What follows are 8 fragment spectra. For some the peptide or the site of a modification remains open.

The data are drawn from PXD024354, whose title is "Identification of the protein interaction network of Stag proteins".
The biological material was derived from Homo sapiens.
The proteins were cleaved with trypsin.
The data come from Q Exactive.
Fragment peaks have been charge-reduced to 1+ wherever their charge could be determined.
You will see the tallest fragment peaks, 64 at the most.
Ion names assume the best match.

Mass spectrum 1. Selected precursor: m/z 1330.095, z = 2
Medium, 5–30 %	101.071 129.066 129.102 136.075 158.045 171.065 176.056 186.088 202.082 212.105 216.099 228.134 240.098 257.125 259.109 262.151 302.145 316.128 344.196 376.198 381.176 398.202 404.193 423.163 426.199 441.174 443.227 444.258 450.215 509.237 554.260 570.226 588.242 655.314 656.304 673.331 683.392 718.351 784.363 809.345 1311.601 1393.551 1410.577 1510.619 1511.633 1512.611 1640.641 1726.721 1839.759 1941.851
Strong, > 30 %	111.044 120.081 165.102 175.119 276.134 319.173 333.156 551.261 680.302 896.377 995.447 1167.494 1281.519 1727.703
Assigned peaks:
- 120.081: immonium F
- 896.377: y8
- 1167.494: y11
- 995.447: y9
- 551.261: y5
- 319.173: y3
- 1727.703: y16
- 333.156: b3
- 680.302: y6
- 276.134: b2
- 175.119: y1
- 809.345: y7
- 450.215: y4
- 718.351: b7
- 1511.633: y14
- 1941.851: y18
- 259.109: b2-NH3
- 262.151: y2
- 202.082: SN internal
- 404.193: b4
- 588.242: b6-NH3
- 186.088: QG internal
- 1393.551: y13-NH3
- 257.125: QGA internal
- 228.134: NL internal
- 129.066: GA internal
- 1410.577: y13
- 302.145: y3-NH3
- 101.071: immonium Q
- 376.198: a4
- 216.099: GAS internal
- 316.128: b3-NH3
Ranked matches:
1) FQGASNLTLSETQN(deam)GDVSEETMGSR 0.65
2) FQGASNLTLSETQ(deam)NGDVSEETMGSR 0.30
The doubt is over which residue is modified.
Taxon: Homo sapiens

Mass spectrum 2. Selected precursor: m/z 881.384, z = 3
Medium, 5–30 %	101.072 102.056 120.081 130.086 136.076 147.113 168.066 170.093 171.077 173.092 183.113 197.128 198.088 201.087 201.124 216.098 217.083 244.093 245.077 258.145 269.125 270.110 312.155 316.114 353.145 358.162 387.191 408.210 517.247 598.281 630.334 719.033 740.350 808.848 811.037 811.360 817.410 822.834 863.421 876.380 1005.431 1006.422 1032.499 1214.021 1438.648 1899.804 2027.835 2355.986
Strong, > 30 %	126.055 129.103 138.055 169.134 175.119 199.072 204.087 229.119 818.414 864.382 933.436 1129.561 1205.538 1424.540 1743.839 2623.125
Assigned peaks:
- 818.414: y7
- 1129.561: y10
- 933.436: y8
- 175.119: y1
- 1205.538: y22-NH3 2+
- 1424.540: b13-H2O
- 199.072: b2-NH3
- 517.247: y4
- 1438.648: y13
- 216.098: b2
- 102.056: immonium E
- 198.088: b2-H2O
- 312.155: PVD internal
- 101.072: a1
- 1005.431: y18-H2O 2+
- 598.281: b6-NH3
- 1214.021: y22 2+
- 2027.835: y18
- 630.334: y5
- 1032.499: y9
- 270.110: b3-NH3
- 2355.986: y21
- 269.125: b3-H2O
Ranked matches:
1) QSATNLESEEDSEAPVDSTLNNNR with a sodium ion in place of a proton (+21.982 Da) (unlocalised) 0.40
2) none of these 0.60

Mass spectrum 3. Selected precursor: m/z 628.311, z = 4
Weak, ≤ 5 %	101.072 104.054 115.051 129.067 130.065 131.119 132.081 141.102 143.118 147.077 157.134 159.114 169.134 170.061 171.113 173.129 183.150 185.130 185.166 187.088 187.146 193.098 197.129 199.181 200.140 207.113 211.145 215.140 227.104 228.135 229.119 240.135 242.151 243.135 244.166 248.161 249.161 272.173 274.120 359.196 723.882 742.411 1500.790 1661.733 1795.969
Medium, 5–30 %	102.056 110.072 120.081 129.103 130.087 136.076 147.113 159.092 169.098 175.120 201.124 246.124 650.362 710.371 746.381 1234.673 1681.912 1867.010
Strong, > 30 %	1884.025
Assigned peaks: nothing assigned
Ranked matches: no reliable match

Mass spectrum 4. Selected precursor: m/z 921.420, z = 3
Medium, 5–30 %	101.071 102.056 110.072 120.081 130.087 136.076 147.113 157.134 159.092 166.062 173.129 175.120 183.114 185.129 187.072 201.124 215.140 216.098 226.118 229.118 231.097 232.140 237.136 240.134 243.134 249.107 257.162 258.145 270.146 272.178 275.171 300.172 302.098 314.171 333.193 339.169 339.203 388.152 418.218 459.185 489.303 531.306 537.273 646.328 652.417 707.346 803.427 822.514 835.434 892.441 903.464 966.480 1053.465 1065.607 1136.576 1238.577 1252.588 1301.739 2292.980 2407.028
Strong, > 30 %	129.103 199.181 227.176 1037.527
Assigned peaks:
- 199.181: a2
- 227.176: b2
- 129.103: y1-H2O
- 120.081: immonium F
- 258.145: y2-NH3
- 147.113: y1
- 275.171: y2
- 130.087: y1-NH3
- 489.303: y4
- 102.056: immonium E
- 101.071: immonium Q
- 257.162: y2-H2O
- 2407.028: y22
- 1053.465: y19 2+
- 418.218: y7 2+
- 1238.577: y11
- 302.098: EDG internal
- 835.434: y7
Ranked matches:
1) LLEDGEDFNLGDALDSSNSMQTIQK with a sodium ion in place of a proton (+21.982 Da); the site is not settled 0.40
2) none of these 0.60

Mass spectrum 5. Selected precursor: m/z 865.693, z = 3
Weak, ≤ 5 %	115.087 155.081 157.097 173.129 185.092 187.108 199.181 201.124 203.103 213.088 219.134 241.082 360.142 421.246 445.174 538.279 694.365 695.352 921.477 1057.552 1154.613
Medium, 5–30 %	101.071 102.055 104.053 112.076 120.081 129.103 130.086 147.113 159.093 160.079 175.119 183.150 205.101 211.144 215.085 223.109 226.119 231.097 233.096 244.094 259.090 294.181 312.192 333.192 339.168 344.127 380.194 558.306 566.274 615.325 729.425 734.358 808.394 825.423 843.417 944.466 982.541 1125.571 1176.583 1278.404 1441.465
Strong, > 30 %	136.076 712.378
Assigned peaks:
- 712.378: y6
- 136.076: immonium Y
- 120.081: immonium F
- 104.053: immonium M
- 205.101: a2
- 1278.404: b11
- 183.150: PL-CO internal
- 215.085: b2-H2O
- 294.181: PLT-H2O internal
- 944.466: y8
- 233.096: b2
- 333.192: y2
- 380.194: PGPQ internal
- 843.417: y7
- 558.306: y4
- 129.103: y1-H2O
- 211.144: PL internal
- 147.113: y1
- 615.325: y5
- 312.192: PLT internal
- 344.127: b3-H2O
- 101.071: immonium Q
- 226.119: PQ internal
- 566.274: PGPQW internal
- 231.097: TE internal
- 130.086: y1-NH3
- 102.055: immonium E
- 259.090: EE internal
- 1441.465: b12
- 159.093: immonium W
- 695.352: y6-NH3
- 155.081: PG internal
- 1154.613: y10
- 360.142: TEE internal
- 213.088: TE-H2O internal
- 241.082: EE-H2O internal
- 203.103: TE-CO internal
- 1057.552: y9
Ranked matches:
1) MTEEFDEDSGDYPLTMPGPQWK plus a sodium ion in place of a proton (+21.982 Da), site not determined 0.90
Taxon: Homo sapiens

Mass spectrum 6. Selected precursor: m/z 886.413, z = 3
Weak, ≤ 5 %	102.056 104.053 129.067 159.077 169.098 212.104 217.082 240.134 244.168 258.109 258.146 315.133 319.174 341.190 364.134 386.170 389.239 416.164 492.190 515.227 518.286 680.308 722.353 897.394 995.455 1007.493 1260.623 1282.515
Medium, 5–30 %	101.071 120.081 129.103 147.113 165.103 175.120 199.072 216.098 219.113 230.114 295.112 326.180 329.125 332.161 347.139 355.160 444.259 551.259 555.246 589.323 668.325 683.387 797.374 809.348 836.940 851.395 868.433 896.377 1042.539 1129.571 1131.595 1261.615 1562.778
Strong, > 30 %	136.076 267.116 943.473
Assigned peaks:
- 216.098: a3
- 175.120: y1
- 851.395: y7
- 1261.615: b16-H2O
- 104.053: immonium M
- 722.353: y6
- 386.170: b5
- 1007.493: y9
- 102.056: immonium E
- 315.133: b4
Ranked matches:
1) GDAAAVAGAGAEAPAVAGAGDGVETESMVR 0.60
2) none of these 0.40

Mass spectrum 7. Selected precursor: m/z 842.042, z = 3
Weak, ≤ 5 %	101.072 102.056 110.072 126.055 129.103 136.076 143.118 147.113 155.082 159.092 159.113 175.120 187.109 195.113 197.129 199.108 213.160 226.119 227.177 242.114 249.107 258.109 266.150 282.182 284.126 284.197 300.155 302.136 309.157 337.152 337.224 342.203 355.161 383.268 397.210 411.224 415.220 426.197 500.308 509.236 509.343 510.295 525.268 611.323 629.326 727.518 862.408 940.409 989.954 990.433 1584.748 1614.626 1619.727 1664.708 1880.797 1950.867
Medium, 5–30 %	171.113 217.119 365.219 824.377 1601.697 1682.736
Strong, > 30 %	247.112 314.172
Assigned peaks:
- 247.112: y2
- 171.113: b2
- 365.219: PPAV internal
- 355.161: AEPG internal
- 426.197: PGAEA internal
- 397.210: b4
- 226.119: PGA internal
- 143.118: a2
- 266.150: PPA internal
- 284.126: EPG internal
- 102.056: immonium E
- 611.323: y6
- 110.072: immonium H
- 525.268: b6
- 258.109: GAE internal
- 300.155: b3
- 302.136: EAT internal
Ranked matches:
1) VAEPGAEATSSTGEESGSEHPPAVPM 0.60
2) none of these 0.40

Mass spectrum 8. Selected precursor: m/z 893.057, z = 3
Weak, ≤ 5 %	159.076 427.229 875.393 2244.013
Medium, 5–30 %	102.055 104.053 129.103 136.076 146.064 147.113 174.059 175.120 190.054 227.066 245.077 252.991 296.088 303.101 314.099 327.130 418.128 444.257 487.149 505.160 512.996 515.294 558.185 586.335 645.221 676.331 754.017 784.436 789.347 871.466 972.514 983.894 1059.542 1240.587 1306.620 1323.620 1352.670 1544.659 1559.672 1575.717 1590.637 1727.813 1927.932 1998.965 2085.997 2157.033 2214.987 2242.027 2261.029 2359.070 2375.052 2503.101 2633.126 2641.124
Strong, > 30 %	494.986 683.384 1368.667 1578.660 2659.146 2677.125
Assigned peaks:
- 683.384: y7
- 444.257: y4
- 175.120: y1
- 871.466: y9
- 784.436: y8
- 972.514: y10
- 1059.542: y11
- 102.055: immonium E
- 515.294: y5
- 104.053: immonium M
- 586.335: y6
- 427.229: y4-NH3
Ranked matches:
1) MEDS(ph)ASASLSSAAATGTSTSTPAAPTAR 0.30
2) MEDSAS(ph)ASLSSAAATGTSTSTPAAPTAR 0.20
3) MEDSASAS(ph)LSSAAATGTSTSTPAAPTAR 0.10
4) MEDSASASLSSAAAT(ph)GTSTSTPAAPTAR 0.05
5) none of these 0.35
The doubt is over which residue is modified.